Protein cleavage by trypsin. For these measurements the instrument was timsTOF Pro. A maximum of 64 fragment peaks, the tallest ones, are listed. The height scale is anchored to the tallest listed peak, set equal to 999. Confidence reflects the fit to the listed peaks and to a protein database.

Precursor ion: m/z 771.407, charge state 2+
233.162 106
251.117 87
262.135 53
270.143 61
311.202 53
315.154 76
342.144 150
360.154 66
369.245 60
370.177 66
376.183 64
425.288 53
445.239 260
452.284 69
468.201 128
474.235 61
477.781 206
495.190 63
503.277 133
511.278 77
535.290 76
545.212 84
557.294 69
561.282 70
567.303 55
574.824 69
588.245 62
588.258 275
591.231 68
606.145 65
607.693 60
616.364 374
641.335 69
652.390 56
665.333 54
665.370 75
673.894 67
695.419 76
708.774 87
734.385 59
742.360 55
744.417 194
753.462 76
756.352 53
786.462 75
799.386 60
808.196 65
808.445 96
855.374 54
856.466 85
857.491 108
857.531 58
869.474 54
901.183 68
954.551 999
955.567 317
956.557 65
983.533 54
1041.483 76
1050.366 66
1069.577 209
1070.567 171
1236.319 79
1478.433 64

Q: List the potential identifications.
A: [-17.0265]-QTFIDPLQLLQDK (confident, 99%)

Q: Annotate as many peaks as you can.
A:
954.551: y8
616.364: y5
588.258: b5
1069.577: y9
477.781: y8++
744.417: y6
342.144: b3-H2O
503.277: y4
857.491: y7
535.290: y9++
665.370: y11++
452.284: internal-PLQL
360.154: b3
376.183: internal-FID
262.135: y2

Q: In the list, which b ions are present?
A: b3 and b5.

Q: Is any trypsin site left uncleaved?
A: No missed cleavages.

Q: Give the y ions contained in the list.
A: y2, y4, y5, y6, y7, y8, y9 and y11.